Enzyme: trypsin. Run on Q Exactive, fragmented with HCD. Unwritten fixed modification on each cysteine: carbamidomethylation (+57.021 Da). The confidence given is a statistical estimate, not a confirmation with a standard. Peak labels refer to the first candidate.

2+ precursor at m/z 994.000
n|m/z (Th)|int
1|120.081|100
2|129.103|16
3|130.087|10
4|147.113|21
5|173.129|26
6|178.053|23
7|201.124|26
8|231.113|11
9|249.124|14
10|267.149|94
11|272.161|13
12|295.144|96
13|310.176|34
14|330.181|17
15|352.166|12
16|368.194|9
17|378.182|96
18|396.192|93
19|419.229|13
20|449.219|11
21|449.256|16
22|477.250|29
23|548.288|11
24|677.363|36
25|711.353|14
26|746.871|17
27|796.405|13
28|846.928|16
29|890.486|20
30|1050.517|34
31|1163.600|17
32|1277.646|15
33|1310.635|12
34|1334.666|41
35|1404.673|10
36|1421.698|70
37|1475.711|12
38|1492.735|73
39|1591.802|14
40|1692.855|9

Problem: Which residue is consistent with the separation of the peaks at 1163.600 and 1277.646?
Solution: The separation is 114.046, consistent with asparagine (N) at residue mass 114.043.

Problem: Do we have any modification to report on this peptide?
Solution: Modifications to report: none.

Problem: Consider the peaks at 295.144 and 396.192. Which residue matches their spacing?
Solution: Observed 101.048, residue mass 101.048, matched to threonine (T).

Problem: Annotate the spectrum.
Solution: 120.08 -> immonium F; 129.10 -> y1-H2O+; 130.09 -> y1-NH3+; 147.11 -> y1+; 173.13 -> int(TV-CO); 201.12 -> int(TV); 231.11 -> int(FT-H2O); 249.12 -> int(FT); 267.15 -> a2+; 272.16 -> int(TVA); 295.14 -> b2+; 310.18 -> y2+; 368.19 -> a3+; 378.18 -> b3-H2O+; 396.19 -> b3+; 419.23 -> int(FTVA); 477.25 -> b4-H2O+; 548.29 -> b5-H2O+; 677.36 -> y6+; 711.35 -> y13++; 746.87 -> y14++; 796.41 -> y15++; 846.93 -> y16++; 890.49 -> y8+; 1050.52 -> y9+; 1163.60 -> y10+; 1277.65 -> y11+; 1310.64 -> b12+; 1334.67 -> y12+; 1404.67 -> y13-NH3+; 1421.70 -> y13+; 1475.71 -> y14-NH3+; 1492.74 -> y14+; 1591.80 -> y15+; 1692.86 -> y16+

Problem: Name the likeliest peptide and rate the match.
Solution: FFTVASGNLCGRPGNVYK [very strong, 99%]

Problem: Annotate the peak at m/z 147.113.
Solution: m/z 147.113 is identified as y1+, representing the last residue (K), charge 1+.